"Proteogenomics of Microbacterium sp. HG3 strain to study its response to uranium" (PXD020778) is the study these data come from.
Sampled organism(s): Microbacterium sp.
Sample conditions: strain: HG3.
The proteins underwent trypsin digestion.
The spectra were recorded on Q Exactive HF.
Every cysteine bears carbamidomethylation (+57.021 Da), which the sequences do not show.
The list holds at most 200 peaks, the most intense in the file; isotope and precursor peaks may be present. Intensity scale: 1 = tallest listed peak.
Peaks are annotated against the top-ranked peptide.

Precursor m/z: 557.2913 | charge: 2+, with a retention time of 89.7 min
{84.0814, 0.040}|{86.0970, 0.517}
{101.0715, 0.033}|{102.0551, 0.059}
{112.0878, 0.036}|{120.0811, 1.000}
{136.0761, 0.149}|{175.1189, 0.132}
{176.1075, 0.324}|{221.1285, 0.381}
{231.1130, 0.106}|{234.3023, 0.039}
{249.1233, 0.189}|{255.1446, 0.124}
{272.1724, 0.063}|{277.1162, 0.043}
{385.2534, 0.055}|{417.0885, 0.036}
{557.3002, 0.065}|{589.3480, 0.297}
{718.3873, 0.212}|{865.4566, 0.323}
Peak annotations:
- y1 +R, 175.1189
- y2 +P, 272.1724
- y3 +L, 385.2534
- y5 +GF, 589.3480
- y6 +E, 718.3873
- y7 +F, 865.4566
- b2 +FT, 249.1233
- y2-NH3, 255.1446
- b2-H2O, 231.1130
- a2, 221.1285
- int(FE), 277.1162
- immonium L/I, 86.0970
- immonium E, 102.0551
- immonium R-NH3, 112.0878
- immonium F, 120.0811
Rank 1: FTFEGFLPR
Certainty: 0.99
Competing matches: none in contention
Calculated monoisotopic mass: 1112.5655 Da
Error: +2.3 ppm
Explained intensity: 84%
Bond coverage: 6 of 8
Residues whose order the peaks leave open: F1-T2, G5-F6